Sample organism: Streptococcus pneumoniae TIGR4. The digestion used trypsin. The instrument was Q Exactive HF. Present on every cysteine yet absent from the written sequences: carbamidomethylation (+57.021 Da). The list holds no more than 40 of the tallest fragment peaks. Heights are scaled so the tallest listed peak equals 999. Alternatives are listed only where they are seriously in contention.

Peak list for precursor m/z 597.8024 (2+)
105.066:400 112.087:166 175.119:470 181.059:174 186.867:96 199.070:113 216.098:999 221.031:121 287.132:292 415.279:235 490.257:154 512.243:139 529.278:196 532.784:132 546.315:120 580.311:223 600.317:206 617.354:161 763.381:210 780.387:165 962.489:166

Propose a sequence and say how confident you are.
SQAQYAGTGRR
P(correct): 99%

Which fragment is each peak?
{"Imm-R-NH3": 112.087, "y1": 175.119, "b2-NH3": 199.070, "b2": 216.098, "b3": 287.132, "y9²⁺": 490.257, "y5-NH3": 529.278, "y5": 546.315, "y6-NH3": 600.317, "y6": 617.354, "y7-NH3": 763.381, "y9-NH3": 962.489}

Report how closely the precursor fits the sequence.
The error is +0.1 ppm, given a calculated m/z of 597.8023.

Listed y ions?
y1, y5, y6 and y9.

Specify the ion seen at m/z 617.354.
It is y6 at m/z 617.354: the last 6 residues (AGTGRR), charge 1+.